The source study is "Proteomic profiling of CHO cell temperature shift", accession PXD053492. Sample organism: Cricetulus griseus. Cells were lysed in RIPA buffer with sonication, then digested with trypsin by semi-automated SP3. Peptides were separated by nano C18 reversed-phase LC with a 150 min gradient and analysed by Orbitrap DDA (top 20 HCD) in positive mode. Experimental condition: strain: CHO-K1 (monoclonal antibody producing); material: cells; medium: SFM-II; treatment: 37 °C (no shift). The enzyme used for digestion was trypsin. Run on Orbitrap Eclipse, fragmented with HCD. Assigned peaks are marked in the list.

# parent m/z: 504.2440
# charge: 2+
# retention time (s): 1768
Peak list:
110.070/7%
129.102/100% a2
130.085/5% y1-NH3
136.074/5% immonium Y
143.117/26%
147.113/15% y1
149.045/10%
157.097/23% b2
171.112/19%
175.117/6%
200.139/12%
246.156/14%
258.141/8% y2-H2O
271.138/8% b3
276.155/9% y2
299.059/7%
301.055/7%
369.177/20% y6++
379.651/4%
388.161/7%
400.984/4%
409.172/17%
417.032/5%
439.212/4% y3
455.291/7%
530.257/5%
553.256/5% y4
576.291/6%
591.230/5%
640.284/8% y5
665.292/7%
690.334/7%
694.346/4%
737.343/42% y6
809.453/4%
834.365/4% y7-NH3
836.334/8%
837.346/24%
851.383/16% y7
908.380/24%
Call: GVNPSNYEK (99%)
Bonds covered: 7 of 8
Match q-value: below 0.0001
Measured neutral mass: 1006.473 Da